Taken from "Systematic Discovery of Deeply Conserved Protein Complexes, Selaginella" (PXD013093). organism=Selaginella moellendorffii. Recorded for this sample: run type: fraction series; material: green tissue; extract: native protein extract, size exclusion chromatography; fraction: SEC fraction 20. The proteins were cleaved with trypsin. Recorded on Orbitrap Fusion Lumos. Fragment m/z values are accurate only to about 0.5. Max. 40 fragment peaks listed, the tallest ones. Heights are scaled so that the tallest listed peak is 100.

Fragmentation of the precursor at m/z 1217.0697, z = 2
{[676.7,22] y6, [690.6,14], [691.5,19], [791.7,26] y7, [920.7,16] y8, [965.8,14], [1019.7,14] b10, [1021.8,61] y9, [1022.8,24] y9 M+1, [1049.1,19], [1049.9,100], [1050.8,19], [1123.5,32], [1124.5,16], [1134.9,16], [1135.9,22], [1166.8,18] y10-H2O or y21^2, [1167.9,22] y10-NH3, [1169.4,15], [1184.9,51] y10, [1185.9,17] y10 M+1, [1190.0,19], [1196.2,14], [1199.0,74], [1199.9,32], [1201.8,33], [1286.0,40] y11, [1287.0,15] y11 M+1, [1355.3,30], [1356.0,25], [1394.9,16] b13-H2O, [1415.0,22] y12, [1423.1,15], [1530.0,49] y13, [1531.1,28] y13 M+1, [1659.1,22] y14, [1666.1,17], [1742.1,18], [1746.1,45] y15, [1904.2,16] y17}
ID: TLVSESASEDETYTEDGLALFR (0.99)
Monoisotopic mass: 2432.1231 Da; Intensity explained: 48%; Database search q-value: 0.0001; Protein's organism: Selaginella moellendorffii; Stretches of unproven order: T1-E5, S6-A7, G17-R22